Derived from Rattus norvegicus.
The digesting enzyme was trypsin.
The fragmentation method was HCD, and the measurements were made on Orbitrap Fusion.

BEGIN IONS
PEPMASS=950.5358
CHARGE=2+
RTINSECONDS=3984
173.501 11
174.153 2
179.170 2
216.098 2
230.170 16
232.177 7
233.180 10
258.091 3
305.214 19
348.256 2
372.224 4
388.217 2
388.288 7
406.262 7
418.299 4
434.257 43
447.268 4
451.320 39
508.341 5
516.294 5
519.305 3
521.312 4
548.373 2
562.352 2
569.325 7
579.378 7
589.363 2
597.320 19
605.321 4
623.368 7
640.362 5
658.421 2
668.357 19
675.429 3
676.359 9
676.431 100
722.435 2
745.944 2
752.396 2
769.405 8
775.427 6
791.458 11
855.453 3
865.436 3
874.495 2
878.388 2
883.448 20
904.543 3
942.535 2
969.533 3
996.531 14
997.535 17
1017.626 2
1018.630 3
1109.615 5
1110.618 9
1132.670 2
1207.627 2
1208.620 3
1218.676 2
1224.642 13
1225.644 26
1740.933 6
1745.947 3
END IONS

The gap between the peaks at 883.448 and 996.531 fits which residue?
The residue mass of leucine or isoleucine (L/I) is 113.084, which matches the gap of 113.083.

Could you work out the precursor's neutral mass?
First m/z − 1.00728, then × 2: 1899.057 Da.

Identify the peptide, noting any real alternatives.
[TMTpro]-EYATNLLDPQK[TMTpro]
ID confidence: 0.99

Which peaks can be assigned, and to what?
216.098 [int. TN], 305.214 [tag ion], 406.262 [a(1)], 434.257 [b(1)], 451.320 [y(1)], 562.352 [y(2)-NH3], 569.325 [a(2)], 579.378 [y(2)], 597.320 [b(2)], 640.362 [a(3)], 658.421 [y(3)-H2O], 668.357 [b(3)], 676.431 [y(3)], 769.405 [b(4)], 791.458 [y(4)], 855.453 [a(5)], 865.436 [b(5)-H2O], 883.448 [b(5)], 904.543 [y(5)], 996.531 [b(6)], 997.535 [b(6) isotope], 1017.626 [y(6)], 1109.615 [b(7)], 1207.627 [b(8)-NH3], 1224.642 [b(8)]

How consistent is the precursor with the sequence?
That is an error of -1.5 ppm, since the calculated m/z is 950.5372.

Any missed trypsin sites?
No site was missed.

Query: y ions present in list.
y1, y2, y3, y4, y5 and y6.

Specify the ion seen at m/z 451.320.
The ion at m/z 451.320 is y(1), corresponding to the last residue (K), charge 1+.